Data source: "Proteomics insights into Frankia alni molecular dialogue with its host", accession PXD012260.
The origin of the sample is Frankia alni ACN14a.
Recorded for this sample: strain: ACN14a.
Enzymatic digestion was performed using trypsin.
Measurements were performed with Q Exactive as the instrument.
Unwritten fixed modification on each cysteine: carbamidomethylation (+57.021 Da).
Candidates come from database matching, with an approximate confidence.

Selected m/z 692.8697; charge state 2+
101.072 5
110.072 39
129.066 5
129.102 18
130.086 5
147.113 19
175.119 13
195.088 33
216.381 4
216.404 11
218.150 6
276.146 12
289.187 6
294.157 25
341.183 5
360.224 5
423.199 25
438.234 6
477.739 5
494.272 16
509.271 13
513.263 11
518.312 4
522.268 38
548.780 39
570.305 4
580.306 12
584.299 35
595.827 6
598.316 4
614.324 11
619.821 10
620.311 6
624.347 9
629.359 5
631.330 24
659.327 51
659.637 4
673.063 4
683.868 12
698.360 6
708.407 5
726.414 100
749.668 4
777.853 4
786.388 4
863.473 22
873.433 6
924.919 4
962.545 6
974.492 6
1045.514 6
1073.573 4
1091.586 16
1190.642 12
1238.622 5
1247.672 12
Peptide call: HGVEVHPPTAAAAK (confidence 99%)
Chemical formula: C61H97N19O18; Calculated mass: 1383.7259 Da; Explained intensity: 84%; Cleavages seen: 12 of 13; Source protein: Pyrroline-5-carboxylate reductase (proC, Q0RS26)
Peak labels: 147.11 (y1), 218.15 (y2), 289.19 (y3), 360.22 (y4), 629.36 (y7), 726.41 (y8), 863.47 (y9), 962.55 (y10), 1091.59 (y11), 1190.64 (y12), 595.83 (y12++), 1247.67 (y13), 624.35 (y13++), 195.09 (b2), 294.16 (b3), 423.20 (b4), 522.27 (b5), 659.33 (b6), 477.74 (b9++), 513.26 (b10++), 548.78 (b11++), 584.30 (b12++), 1238.62 (b13), 619.82 (b13++), 129.10 (y1-H2O), 130.09 (y1-NH3), 708.41 (y8-H2O), 1073.57 (y11-H2O), 276.15 (b3-H2O), 494.27 (a5), 631.33 (a6), 683.87 (precursor-H2O++), 341.18 (internal PTAA), 438.23 (internal PPTAA), 509.27 (internal PPTAAA), 110.07 (immonium H)